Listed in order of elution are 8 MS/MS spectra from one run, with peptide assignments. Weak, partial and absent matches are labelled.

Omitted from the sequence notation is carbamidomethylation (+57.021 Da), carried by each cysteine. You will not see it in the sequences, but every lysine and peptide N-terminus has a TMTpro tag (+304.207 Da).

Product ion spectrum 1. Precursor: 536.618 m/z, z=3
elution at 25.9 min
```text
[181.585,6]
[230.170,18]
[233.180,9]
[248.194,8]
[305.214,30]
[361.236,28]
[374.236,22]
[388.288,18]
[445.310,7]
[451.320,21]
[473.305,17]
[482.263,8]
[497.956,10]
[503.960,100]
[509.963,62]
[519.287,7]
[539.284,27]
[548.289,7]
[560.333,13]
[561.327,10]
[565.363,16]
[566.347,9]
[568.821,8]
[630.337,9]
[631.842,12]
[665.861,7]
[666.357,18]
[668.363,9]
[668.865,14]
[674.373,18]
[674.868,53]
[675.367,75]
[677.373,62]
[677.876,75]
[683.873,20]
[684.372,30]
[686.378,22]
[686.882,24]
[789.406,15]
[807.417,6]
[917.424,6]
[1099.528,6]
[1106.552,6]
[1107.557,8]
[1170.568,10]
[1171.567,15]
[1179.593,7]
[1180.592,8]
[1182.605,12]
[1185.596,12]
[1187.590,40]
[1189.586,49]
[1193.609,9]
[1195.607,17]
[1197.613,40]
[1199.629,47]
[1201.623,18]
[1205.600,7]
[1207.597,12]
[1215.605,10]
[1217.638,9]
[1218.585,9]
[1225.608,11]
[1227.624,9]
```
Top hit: S(+79.97)VSNDRNK
Chance of being right: 99%
Other contenders: none
Formula: C51[13C]14H113N16[15N]4O24P
Theoretical neutral mass: 1606.8325 Da
Protein: Serine/arginine-rich splicing factor 4 (PF3D7_1022400, Q8IJI0)
Species: Plasmodium falciparum
Neutral mass: 1606.832 Da
Marked peaks: 451.320 = y1; 565.363 = y2; 361.236 = y3^2+; 519.287 = y6^2+; 568.821 = y7^2+; 473.305 = b2-H3PO4; 560.333 = b3-H3PO4; 674.373 = b4-H3PO4; 789.406 = b5-H3PO4; 503.960 = precursor-H3PO4^3+; 305.214 = whole tag

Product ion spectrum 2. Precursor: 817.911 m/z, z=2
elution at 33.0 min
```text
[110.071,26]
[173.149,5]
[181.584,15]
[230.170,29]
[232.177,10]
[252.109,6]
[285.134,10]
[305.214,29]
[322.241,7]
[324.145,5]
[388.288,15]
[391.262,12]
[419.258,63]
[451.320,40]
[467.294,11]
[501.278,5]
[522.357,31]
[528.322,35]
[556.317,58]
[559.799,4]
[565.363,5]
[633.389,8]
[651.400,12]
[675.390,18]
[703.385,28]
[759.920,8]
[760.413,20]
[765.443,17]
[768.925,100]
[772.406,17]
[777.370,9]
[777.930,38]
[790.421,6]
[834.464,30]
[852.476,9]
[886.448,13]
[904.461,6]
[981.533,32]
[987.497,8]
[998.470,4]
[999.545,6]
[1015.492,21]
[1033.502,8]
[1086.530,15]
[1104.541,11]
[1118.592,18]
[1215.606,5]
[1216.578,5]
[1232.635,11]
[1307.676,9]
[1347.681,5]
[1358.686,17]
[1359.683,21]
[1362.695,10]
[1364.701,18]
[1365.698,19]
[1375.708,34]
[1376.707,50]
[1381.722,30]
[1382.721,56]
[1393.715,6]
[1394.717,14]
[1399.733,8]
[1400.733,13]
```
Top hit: NHFS(+79.97)NEAK
Chance of being right: 99%
Other contenders: none
Formula: C56[13C]14H110N15[15N]4O23P
Theoretical neutral mass: 1633.8111 Da
Protein: RecQ mediated genome instability protein 1 OB-fold domain-containing protein (PF3D7_1015400, Q8IJP1)
Species: Plasmodium falciparum
Neutral mass: 1633.807 Da
Marked peaks: 451.320 = y1; 522.357 = y2; 651.400 = y3; 765.443 = y4; 1216.578 = y7; 419.258 = b1; 556.317 = b2; 703.385 = b3; 633.389 = y3-H2O; 834.464 = y5-H3PO4; 981.533 = y6-H3PO4; 1118.592 = y7-H3PO4; 559.799 = y7-H3PO4^2+; 772.406 = b4-H3PO4; 886.448 = b5-H3PO4; 1015.492 = b6-H3PO4; 1086.530 = b7-H3PO4; 391.262 = a1; 528.322 = a2; 675.390 = a3; 768.925 = precursor-H3PO4^2+; 285.134 = internal-HF; 110.071 = immonium H; 305.214 = whole tag

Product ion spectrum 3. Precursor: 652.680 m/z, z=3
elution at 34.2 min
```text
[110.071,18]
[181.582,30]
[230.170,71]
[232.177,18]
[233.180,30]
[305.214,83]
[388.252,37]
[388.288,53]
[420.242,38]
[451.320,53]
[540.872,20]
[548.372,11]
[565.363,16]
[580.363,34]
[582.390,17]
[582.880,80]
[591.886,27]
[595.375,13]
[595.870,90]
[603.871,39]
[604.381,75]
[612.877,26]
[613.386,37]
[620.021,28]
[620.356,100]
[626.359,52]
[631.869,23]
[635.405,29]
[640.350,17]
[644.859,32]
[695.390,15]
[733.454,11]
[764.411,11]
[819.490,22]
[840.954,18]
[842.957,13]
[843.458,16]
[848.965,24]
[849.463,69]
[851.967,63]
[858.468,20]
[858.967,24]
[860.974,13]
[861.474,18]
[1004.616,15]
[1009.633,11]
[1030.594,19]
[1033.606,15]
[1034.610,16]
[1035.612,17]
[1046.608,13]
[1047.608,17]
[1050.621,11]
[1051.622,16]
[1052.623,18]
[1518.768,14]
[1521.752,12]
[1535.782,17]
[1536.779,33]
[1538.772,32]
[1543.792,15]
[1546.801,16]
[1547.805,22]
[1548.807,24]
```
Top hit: DKNQS(+79.97)DEK
Chance of being right: 90%
Other contenders: none
Formula: C61[13C]21H138N15[15N]6O30P
Theoretical neutral mass: 1955.0183 Da
Protein: Atypical protein kinase, ABC-1 family, putative (PF3D7_1414500, A0A144A1E4)
Species: Plasmodium falciparum
Neutral mass: 1955.018 Da
Marked peaks: 451.320 = y1; 580.363 = y2; 695.390 = y3; 420.242 = b1; 764.411 = y4-H3PO4; 620.021 = precursor-H3PO4^3+; 305.214 = whole tag

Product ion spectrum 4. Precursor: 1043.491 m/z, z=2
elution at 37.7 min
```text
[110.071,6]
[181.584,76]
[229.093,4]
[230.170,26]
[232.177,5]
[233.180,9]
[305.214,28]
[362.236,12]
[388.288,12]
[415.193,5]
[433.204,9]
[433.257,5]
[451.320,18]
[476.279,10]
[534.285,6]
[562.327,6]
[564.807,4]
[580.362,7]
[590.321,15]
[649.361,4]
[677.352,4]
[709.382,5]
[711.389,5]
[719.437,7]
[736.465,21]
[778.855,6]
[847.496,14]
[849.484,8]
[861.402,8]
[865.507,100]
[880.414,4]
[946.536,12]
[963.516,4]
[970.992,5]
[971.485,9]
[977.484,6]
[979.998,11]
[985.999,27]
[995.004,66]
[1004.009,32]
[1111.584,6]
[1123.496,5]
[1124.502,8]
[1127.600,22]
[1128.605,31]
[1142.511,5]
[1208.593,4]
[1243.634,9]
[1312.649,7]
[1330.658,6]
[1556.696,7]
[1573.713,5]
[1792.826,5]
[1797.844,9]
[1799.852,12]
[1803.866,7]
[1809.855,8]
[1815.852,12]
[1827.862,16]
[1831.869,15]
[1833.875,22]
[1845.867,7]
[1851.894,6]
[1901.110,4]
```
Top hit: GNNSS(+79.97)DFDEREK
Chance of being right: 90%
Other contenders: GNNS(+79.97)SDFDEREK (confidence 5%)
Formula: C71[13C]14H135N20[15N]4O34P
Theoretical neutral mass: 2084.9661 Da
Protein: Proteasome activator 28 subunit beta, putative (PF3D7_0907700, Q8I374)
Species: Plasmodium falciparum
Neutral mass: 2084.967 Da
Marked peaks (first sequence): 451.320 = y1; 580.362 = y2; 736.465 = y3; 865.507 = y4; 1127.600 = y6; 362.236 = b1; 476.279 = b2; 590.321 = b3; 677.352 = b4; 719.437 = y3-NH3; 847.496 = y4-H2O; 861.402 = b6-H3PO4; 1123.496 = b8-H3PO4; 562.327 = a3; 649.361 = a4; 415.193 = internal-ERE; 305.214 = whole tag

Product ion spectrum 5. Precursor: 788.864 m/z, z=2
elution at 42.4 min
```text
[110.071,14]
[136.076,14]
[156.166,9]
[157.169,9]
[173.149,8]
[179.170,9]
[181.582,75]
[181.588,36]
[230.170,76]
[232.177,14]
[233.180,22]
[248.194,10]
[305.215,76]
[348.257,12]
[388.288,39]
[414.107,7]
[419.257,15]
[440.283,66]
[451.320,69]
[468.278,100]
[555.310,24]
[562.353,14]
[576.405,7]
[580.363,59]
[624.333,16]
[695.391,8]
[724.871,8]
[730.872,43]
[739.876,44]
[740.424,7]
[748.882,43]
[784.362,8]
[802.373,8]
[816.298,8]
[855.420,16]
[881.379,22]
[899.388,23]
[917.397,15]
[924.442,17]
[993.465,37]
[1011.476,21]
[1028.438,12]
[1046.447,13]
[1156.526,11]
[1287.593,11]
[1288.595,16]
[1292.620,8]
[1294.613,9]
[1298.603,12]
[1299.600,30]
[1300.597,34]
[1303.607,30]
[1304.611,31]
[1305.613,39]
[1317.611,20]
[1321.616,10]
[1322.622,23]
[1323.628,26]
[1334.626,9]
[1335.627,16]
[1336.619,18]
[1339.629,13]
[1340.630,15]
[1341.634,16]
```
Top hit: YSS(+79.97)CDEK
Chance of being right: 99%
Other contenders: none
Formula: C51[13C]14H104N11[15N]4O25PS
Theoretical neutral mass: 1575.7137 Da
Protein: Regulator of chromosome condensation, putative (PF3D7_0418600, Q8I1Q1)
Species: Plasmodium falciparum
Neutral mass: 1575.713 Da
Marked peaks: 451.320 = y1; 580.363 = y2; 695.391 = y3; 855.420 = y4; 468.278 = b1; 555.310 = b2; 562.353 = y2-H2O; 924.442 = y5-H3PO4; 1011.476 = y6-H3PO4; 624.333 = b3-H3PO4; 784.362 = b4-H3PO4; 899.388 = b5-H3PO4; 1028.438 = b6-H3PO4; 440.283 = a1; 739.876 = precursor-H3PO4^2+; 136.076 = immonium Y; 305.215 = whole tag

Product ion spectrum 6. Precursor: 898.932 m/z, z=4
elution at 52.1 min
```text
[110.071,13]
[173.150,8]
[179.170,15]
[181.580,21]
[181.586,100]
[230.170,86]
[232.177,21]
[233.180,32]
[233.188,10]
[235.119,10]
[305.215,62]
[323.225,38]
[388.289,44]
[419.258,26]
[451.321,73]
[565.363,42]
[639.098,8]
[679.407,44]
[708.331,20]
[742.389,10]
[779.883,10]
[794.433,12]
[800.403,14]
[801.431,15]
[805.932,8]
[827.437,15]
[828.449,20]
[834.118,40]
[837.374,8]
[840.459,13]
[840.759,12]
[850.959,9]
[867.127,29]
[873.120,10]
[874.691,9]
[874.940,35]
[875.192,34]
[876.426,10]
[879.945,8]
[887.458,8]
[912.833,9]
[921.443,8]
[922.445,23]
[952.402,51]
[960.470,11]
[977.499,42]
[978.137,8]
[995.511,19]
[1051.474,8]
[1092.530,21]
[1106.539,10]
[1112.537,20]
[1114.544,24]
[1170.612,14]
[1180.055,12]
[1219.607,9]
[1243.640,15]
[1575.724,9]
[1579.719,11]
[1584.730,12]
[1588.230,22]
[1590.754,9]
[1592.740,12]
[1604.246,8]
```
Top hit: NCEEDVKDEDKENNS(+79.97)DNNK
Chance of being right: 98%
Other contenders: none
Formula: C119[13C]28H239N32[15N]8O58PS
Theoretical neutral mass: 3591.7142 Da
Protein: HECT-type E3 ubiquitin transferase (PF3D7_0704600, C0H4K6)
Species: Plasmodium falciparum
Neutral mass: 3591.699 Da
Marked peaks: 451.321 = y1; 565.363 = y2; 679.407 = y3; 794.433 = y4; 419.258 = b1; 708.331 = b3; 837.374 = b4; 952.402 = b5; 1051.474 = b6; 742.389 = b7^2+; 977.499 = y6-H3PO4; 305.215 = whole tag

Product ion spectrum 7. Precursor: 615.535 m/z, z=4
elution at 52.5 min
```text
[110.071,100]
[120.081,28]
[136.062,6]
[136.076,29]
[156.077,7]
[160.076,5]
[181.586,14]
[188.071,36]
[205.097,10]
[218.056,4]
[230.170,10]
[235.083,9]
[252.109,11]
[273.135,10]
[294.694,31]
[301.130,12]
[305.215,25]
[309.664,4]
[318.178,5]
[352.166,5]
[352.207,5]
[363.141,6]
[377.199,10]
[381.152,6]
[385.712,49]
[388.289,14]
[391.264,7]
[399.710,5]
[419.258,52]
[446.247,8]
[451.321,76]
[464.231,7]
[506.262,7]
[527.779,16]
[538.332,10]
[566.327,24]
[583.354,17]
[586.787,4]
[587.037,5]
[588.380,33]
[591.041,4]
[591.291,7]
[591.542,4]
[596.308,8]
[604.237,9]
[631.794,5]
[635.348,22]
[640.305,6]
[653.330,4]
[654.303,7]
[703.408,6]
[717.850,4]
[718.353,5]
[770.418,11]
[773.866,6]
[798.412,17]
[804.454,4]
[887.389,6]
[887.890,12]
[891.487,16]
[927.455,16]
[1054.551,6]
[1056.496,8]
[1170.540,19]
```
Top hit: NFS(+79.97)YEENHYSTDHK
Chance of being right: 99%
Other contenders: none
Formula: C93[13C]14H154N23[15N]4O37P
Theoretical neutral mass: 2458.1088 Da
Protein: U1 small nuclear ribonucleoprotein C (PF08_0084, Q8IAW3)
Species: Plasmodium falciparum
Neutral mass: 2458.111 Da
Marked peaks: 451.321 = y1; 588.380 = y2; 294.694 = y2^2+; 703.408 = y3; 352.207 = y3^2+; 804.454 = y4; 891.487 = y5; 446.247 = y5^2+; 1054.551 = y6; 527.779 = y6^2+; 596.308 = y7^2+; 653.330 = y8^2+; 717.850 = y9^2+; 419.258 = b1; 566.327 = b2; 773.866 = y10-NH3^2+; 635.348 = b3-H3PO4; 798.412 = b4-H3PO4; 927.455 = b5-H3PO4; 1056.496 = b6-H3PO4; 1170.540 = b7-H3PO4; 654.303 = b8-H3PO4^2+; 887.389 = b12-H3PO4^2+; 391.264 = a1; 538.332 = a2; 591.041 = precursor-H3PO4^4+; 252.109 = internal-NH; 273.135 = internal-HY-CO; 301.130 = internal-HY; 363.141 = internal-ENH-H2O; 381.152 = internal-ENH; 110.071 = immonium H; 120.081 = immonium F; 136.076 = immonium Y; 305.215 = whole tag; 591.291 = precursor-H3PO4^4+ iso1; 591.542 = precursor-H3PO4^4+ iso2; 718.353 = y9^2+ iso1; 887.890 = b12-H3PO4^2+ iso1

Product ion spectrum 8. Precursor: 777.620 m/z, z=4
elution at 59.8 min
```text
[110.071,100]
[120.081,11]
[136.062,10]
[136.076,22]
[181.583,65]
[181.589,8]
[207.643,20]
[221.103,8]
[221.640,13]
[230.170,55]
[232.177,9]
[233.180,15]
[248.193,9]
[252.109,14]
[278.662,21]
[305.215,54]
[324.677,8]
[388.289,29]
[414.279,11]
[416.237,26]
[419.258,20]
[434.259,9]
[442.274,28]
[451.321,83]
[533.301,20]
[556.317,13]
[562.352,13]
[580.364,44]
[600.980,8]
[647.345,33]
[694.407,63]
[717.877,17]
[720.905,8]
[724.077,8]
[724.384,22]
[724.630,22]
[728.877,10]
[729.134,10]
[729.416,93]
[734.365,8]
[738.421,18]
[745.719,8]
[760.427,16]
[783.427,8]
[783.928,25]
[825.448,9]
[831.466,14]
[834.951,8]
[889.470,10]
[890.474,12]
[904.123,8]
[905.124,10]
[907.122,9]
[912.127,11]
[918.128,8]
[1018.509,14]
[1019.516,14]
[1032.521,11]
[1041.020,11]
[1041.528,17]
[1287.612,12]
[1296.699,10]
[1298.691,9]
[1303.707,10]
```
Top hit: NNNIEEKDTS(+79.97)S(+79.97)FEHNEK
Chance of being right: 50%
Other contenders: NNNIEEKDT(+79.97)SS(+79.97)FEHNEK (confidence 25%); NNNIEEKDT(+79.97)S(+79.97)SFEHNEK (confidence 25%)
Protein: Zinc finger protein, putative (PF3D7_1008100, Q8IJW2)
Species: Plasmodium falciparum
Neutral mass: 3106.451 Da
Marked peaks (first sequence): 451.321 = y1; 580.364 = y2; 694.407 = y3; 831.466 = y4; 416.237 = y4^2+; 419.258 = b1; 533.301 = b2; 647.345 = b3; 760.427 = b4; 889.470 = b5; 1018.509 = b6; 783.427 = b8^2+; 562.352 = y2-H2O; 110.071 = immonium H; 120.081 = immonium F; 305.215 = whole tag; 1019.516 = b6 iso1

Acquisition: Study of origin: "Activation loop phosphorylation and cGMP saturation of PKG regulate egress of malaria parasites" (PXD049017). Source species: Plasmodium falciparum 3D7. Experimental condition: strain: 3D7; material: schizonts; treatment: compound 2 for 2 h then washout for 15 min; extract: phosphopeptides (SMOAC TiO2 and Fe-NTA), high pH reversed-phase fraction; tmt mix: PKG-GFP control, pkg T695A and pkg T695E lines (rapamycin treated), 3 biological x 2 technical replicates; fraction: 4. The proteins underwent trypsin digestion. MS/MS on Orbitrap Eclipse, fragmentation by HCD.